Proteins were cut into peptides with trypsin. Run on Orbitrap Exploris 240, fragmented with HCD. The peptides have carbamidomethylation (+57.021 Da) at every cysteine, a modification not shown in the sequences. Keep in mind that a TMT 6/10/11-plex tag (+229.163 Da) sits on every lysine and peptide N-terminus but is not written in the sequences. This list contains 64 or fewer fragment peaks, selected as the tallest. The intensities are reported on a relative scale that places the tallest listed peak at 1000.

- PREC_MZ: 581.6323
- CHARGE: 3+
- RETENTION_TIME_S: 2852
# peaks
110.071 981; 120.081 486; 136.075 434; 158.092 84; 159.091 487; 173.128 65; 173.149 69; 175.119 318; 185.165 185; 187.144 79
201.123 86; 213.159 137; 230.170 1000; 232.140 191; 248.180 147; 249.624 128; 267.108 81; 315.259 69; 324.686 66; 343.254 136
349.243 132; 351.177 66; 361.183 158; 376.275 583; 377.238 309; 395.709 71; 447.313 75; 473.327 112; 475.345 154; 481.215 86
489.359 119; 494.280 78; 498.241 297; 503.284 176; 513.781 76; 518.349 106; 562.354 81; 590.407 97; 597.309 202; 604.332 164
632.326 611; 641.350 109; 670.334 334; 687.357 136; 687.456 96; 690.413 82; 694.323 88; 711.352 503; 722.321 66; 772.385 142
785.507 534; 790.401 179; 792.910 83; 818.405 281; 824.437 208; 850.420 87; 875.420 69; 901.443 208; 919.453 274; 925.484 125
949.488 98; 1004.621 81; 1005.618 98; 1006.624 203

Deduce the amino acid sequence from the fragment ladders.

Precursor at m/z 581.6323 and 3+, hence neutral mass 1741.875 Da.

y-ion ladder, read starting at the C-terminus, from H2O plus a proton (19.018):
y1 175.119: +156.101 = R
y2 232.140: +57.021 = G
y3 361.183: +129.043 = E
y4 498.241: +137.058 = H
y5 597.309: +99.068 = V
y6 711.352: +114.043 = N
y7 824.437: +113.085 = L/I
y8 925.484: +101.047 = T
The whole peptide (MH+) lies 817.40 above the last y ion, matching a stretch of undetermined residues

b series, N-terminal residue first, counted from a proton (1.007):
b1 343.254: +342.247 = L/I with the terminal +229.16
b2 503.284: +160.030 = C(+57.02)
b3 632.326: +129.042 = E
b4 818.405: +186.079 = W
b5 919.453: +101.048 = T

ICEWTINVHEGR matches; calculated mass 1741.877 Da. The steps do not tell L from I, so the letters chosen there are not shown by the ladders.

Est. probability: 99%
Peak assignments:
ion	m/z
y1	175.119
y2	232.140
y3	361.183
y4	498.241
y4 2+	249.624
y5	597.309
y6	711.352
y7	824.437
y8	925.484
b1	343.254
b2	503.284
b3	632.326
b4	818.405
b5	919.453
y1-NH3	158.092
y4-NH3	481.215
y6-NH3	694.323
b5-H2O	901.443
a1	315.259
a3	604.332
int. HE	267.108
int. NVH	351.177
imm H	110.071
imm W	159.091
intact tag	230.170